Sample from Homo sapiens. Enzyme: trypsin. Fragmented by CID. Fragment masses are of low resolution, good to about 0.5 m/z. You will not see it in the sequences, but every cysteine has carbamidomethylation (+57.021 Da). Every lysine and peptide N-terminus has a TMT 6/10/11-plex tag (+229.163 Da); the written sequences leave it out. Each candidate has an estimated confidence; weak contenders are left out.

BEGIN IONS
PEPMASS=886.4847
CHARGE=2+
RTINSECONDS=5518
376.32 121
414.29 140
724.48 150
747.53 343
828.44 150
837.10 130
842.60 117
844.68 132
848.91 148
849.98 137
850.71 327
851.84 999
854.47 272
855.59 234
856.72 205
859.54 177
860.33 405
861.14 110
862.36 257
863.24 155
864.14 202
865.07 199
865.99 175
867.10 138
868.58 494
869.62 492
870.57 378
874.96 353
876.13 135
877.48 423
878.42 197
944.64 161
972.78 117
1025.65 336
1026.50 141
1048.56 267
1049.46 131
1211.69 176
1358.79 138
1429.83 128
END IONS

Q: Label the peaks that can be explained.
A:
- y1, 376.32
- y4, 747.53
- y5, 862.36
- y7, 1048.56
- y8, 1211.69
- y9, 1358.79
- y10, 1429.83
- b2, 414.29
- b4, 724.48
- b7, 1025.65
- y6-17, 944.64
- parent-18^2, 877.48
- y5 iso1, 863.24
- b7 iso1, 1026.50
- y7 iso1, 1049.46

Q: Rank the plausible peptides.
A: LAFYSVDNQEK, confident